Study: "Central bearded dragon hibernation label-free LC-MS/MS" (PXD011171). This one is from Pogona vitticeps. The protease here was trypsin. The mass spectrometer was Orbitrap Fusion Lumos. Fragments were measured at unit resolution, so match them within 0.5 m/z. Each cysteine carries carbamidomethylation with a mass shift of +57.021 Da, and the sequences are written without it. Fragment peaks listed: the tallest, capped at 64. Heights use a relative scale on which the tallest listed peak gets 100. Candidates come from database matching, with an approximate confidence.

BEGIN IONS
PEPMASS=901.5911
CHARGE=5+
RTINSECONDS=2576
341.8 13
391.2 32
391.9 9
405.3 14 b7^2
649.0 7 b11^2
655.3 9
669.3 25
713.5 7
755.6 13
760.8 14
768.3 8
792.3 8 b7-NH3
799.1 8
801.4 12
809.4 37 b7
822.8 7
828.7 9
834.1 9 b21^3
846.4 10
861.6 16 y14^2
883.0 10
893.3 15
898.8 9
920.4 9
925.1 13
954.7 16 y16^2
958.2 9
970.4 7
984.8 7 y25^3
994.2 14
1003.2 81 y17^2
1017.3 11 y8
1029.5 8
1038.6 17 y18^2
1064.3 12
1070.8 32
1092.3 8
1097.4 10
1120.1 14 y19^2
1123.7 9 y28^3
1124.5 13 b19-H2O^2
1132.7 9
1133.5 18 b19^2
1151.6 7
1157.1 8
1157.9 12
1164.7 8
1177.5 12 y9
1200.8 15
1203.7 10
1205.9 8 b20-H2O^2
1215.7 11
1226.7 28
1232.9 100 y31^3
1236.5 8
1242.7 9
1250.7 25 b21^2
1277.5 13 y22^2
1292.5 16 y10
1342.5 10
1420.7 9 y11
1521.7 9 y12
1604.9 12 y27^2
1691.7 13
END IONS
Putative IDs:
#1 HGNKCIVPETCPCFHNGQEYAPGETVTKDCNTCICHGR | 90%
Modified residues: only the fixed ones | Formula: C184H283N59O62S6 | Mass error: +1.4 ppm | Cleavages seen: 15 of 37 | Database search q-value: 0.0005 | Residues the ladder does not order: H1-V7, P8-T10, P12-C13, F14-N16, G17-E19, G23-E24, T25-V26, N31-R38